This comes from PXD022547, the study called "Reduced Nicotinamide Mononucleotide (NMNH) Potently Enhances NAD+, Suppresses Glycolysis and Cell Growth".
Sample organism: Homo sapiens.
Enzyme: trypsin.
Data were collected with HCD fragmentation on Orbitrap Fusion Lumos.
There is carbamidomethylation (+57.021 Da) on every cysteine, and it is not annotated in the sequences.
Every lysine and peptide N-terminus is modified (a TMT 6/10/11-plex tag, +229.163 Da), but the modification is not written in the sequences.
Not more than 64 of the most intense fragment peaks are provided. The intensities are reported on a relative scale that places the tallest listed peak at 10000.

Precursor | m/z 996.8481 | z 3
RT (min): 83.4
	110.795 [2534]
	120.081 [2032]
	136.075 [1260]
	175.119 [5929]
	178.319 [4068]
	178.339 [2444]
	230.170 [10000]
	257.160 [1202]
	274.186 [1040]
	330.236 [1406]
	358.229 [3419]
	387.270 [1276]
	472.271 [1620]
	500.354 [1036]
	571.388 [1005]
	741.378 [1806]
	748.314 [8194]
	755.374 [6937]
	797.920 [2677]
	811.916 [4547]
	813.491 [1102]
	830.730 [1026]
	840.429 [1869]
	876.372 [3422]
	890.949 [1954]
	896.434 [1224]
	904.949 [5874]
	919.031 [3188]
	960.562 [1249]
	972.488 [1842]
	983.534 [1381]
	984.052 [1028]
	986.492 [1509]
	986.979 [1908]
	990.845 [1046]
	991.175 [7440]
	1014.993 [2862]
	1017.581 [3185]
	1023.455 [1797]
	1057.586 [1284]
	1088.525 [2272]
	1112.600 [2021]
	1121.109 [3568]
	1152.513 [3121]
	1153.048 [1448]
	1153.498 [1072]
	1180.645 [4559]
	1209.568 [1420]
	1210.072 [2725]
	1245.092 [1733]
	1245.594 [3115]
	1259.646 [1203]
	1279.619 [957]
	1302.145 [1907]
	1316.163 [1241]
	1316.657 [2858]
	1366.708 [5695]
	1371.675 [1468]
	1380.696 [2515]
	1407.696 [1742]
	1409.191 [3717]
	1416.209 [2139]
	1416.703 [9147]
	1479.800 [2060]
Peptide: QN[Deamidated]CDQFEKLGEYGFQNALIVR, probability 35%
Fragment assignments:
	110.795 [2534] unknown
	120.081 [2032] F immonium
	136.075 [1260] Y immonium
	175.119 [5929] y1
	178.319 [4068] unknown
	178.339 [2444] unknown
	230.170 [10000] tag ion
	257.160 [1202] y2-NH3
	274.186 [1040] y2
	330.236 [1406] a1
	358.229 [3419] b1
	387.270 [1276] y3
	472.271 [1620] y8-NH3++
	500.354 [1036] y4
	571.388 [1005] y5
	741.378 [1806] unknown
	748.314 [8194] b4
	755.374 [6937] b8++
	797.920 [2677] unknown
	811.916 [4547] b9++
	813.491 [1102] y7
	830.730 [1026] unknown
	840.429 [1869] b10++
	876.372 [3422] b5
	890.949 [1954] unknown
	896.434 [1224] b11-NH3++
	904.949 [5874] b11++
	919.031 [3188] y14++
	960.562 [1249] y8
	972.488 [1842] unknown
	983.534 [1381] unknown
	984.052 [1028] unknown
	986.492 [1509] b12++
	986.979 [1908] unknown
	990.845 [1046] parent-H2O+++
	991.175 [7440] parent-NH3+++
	1014.993 [2862] b13++
	1017.581 [3185] y9
	1023.455 [1797] b6
	1057.586 [1284] unknown
	1088.525 [2272] b14++
	1112.600 [2021] y17-NH3++
	1121.109 [3568] y17++
	1152.513 [3121] unknown
	1153.048 [1448] unknown
	1153.498 [1072] unknown
	1180.645 [4559] y10
	1209.568 [1420] b16++
	1210.072 [2725] b16++ isotope
	1245.092 [1733] b17++
	1245.594 [3115] b17++ isotope
	1259.646 [1203] unknown
	1279.619 [957] unknown
	1302.145 [1907] unknown
	1316.163 [1241] y20++
	1316.657 [2858] y20++ isotope
	1366.708 [5695] y12
	1371.675 [1468] unknown
	1380.696 [2515] unknown
	1407.696 [1742] b20++
	1409.191 [3717] unknown
	1416.209 [2139] unknown
	1416.703 [9147] unknown
	1479.800 [2060] y13